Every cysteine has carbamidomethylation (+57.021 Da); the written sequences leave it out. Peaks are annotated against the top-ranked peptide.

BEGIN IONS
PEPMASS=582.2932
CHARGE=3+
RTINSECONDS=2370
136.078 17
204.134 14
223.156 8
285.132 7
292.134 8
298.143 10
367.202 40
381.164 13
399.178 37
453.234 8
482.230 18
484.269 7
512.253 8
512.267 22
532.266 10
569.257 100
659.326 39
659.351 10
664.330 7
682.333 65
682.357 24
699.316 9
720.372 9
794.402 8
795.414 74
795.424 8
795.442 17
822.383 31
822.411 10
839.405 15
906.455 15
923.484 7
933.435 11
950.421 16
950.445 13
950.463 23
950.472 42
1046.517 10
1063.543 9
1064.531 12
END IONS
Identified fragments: 136.078 = Y immonium | 204.134 = y2 | 285.132 = y5(2+) | 367.202 = y3 | 381.164 = b3-18 | 399.178 = b3 | 453.234 = y8-18(2+) | 482.230 = y4 | 484.269 = a4 | 512.267 = b4 | 532.266 = b8(2+) | 569.257 = y5 | 659.326 = b5 | 664.330 = y6-18 | 682.333 = y6 | 794.402 = a6 | 795.424 = y7 | 822.383 = b6 | 906.455 = y8-17 | 923.484 = y8 | 933.435 = b7-17 | 950.445 = b7 | 1046.517 = b8-17 | 1063.543 = b8
Best hit: NFHIFYQILSDYGK
Match probability: 0.99
PTMs: none
Elemental formula: C84H117N19O22
Precursor error: -2.5 ppm
Explained intensity: 64%
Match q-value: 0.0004
Residues the ladder does not order: N1-H3, G13-K14

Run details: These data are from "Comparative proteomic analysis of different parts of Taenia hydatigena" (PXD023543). The sample was obtained from Taenia hydatigena. Cyst parts ground in liquid nitrogen with protease inhibitors, centrifuged, filtered; SDS-PAGE, gel bands in-gel digested; nanoLC-MS/MS on LTQ Orbitrap Velos, DDA top 8, HCD; Mascot search against Taenia solium database, iBAQ label-free quantification. Cleaved with trypsin.